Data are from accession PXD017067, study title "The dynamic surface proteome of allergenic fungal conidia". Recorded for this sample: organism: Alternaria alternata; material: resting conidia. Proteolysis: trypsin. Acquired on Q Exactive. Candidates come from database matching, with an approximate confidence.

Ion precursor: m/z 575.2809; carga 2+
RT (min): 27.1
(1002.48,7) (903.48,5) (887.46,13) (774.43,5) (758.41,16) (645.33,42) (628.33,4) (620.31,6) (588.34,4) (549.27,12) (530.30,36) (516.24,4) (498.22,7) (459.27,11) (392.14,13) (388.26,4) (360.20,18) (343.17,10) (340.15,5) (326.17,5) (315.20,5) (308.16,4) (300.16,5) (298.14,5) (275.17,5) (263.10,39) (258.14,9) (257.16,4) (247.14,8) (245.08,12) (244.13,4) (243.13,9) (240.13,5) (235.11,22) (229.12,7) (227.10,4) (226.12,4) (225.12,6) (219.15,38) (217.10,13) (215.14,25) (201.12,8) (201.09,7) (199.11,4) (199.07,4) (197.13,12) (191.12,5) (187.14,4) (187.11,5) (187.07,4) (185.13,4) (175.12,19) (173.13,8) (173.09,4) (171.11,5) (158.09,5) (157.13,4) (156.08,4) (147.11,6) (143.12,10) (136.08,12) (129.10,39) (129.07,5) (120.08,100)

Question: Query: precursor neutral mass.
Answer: Neutral mass = 2 × (m/z − 1.00728) = 1148.547 Da.

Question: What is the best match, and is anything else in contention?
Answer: FDEIDAVGGAR, confident, 99%

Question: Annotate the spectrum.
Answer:
120.08 immonium F
645.33 y7
263.10 b2
530.30 y6
215.14 internal EI-CO
235.11 a2
175.12 y1
360.20 y4
758.41 y8
392.14 b3
887.46 y9
245.08 internal DE
143.12 internal AV-CO
343.17 y4-NH3
243.13 internal EI
201.12 internal ID-CO
229.12 internal ID
1002.48 y10
225.12 internal EI-H2O
171.11 internal AV
158.09 y1-NH3
129.07 internal GA
300.16 internal IDA
187.07 internal DA

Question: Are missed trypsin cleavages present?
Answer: No.

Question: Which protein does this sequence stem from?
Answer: 26S proteasome regulatory subunit 7 homolog (AA0117_g3061, A0A177D695, Alternaria alternata), residues 280 to 290 (other genes whose proteins hold it: 3).

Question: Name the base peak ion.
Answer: Ion immonium F is the peak at m/z 120.08: the immonium ion of phenylalanine.